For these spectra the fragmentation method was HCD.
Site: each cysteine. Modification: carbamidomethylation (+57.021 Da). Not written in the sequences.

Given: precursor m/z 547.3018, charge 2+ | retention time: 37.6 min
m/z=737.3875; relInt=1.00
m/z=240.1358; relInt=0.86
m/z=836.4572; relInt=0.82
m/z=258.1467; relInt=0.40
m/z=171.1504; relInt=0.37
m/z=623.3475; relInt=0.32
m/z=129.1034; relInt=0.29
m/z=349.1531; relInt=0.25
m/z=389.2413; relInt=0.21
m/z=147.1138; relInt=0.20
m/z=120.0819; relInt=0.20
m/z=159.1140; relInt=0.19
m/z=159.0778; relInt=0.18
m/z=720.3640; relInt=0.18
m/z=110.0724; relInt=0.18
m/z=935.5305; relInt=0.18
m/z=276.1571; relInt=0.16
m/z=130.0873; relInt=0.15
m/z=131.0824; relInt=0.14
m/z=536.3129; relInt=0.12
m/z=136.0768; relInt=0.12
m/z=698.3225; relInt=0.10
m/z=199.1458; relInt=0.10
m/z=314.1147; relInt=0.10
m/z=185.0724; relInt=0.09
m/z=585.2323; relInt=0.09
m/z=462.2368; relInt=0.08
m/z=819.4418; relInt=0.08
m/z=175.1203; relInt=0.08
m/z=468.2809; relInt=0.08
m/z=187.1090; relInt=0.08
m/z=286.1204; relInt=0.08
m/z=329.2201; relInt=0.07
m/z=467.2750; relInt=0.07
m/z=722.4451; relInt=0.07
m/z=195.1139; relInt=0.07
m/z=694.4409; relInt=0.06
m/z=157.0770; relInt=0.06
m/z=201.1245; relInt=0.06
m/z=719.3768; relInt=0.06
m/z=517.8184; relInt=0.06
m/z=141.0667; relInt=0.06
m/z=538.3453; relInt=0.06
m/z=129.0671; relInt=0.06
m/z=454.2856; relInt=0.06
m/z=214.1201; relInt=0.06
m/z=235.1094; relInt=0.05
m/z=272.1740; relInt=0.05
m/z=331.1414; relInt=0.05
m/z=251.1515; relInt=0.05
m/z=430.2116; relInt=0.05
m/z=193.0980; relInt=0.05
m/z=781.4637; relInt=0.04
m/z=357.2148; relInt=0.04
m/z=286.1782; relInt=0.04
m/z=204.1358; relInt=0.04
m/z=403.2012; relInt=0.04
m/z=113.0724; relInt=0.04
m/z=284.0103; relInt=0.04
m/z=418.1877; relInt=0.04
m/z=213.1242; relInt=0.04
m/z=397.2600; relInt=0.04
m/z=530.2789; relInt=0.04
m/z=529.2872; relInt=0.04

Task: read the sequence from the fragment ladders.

Precursor neutral mass is 1092.589 Da (m/z 547.3018, charge state 2+).

Reading from the C-terminal end, the y series starts at water plus a proton (19.018):
y1 147.1138: +128.0960 = K
y2 276.1571: +129.0433 = E
y3 389.2413: +113.0842 = L/I
y4 536.3129: +147.0716 = F
y5 623.3475: +87.0346 = S
y6 737.3875: +114.0400 = N
y7 836.4572: +99.0697 = V
y8 935.5305: +99.0733 = V
From the final y ion to the full peptide (MH+): 158.07 = a gap consistent with A + S, or G + T

Starting from a proton (1.007), the b series reads from the N-terminus:
b2 159.0778: +158.0705 = a gap consistent with A + S, or G + T
b3 258.1467: +99.0689 = V
b4 357.2148: +99.0681 = V

From these steps alone: (158.0705 Da)VVNSFLEK. L is written for L/I.

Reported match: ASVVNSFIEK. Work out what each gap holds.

158.0705 = AS (calculated 158.069)
Peptide mass: 1092.582 Da (calculated).

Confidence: 0.99
Annotation: 120.08 imm(F), 129.10 y1-H2O, 130.09 y1-NH3, 131.08 a2, 141.07 b2-H2O, 147.11 y1, 159.08 b2, 159.11 int(SV-CO), 171.15 int(VV-CO), 187.11 int(SV), 199.15 int(VV), 214.12 int(VN), 235.11 int(SF), 240.14 b3-H2O, 258.15 b3, 276.16 y2, 286.18 int(SVV), 329.22 a4, 331.14 int(NSF-H2O), 349.15 int(NSF), 357.21 b4, 389.24 y3, 462.24 int(NSFI), 536.31 y4, 623.35 y5, 719.38 y6-H2O, 720.36 y6-NH3, 737.39 y6, 836.46 y7, 935.53 y8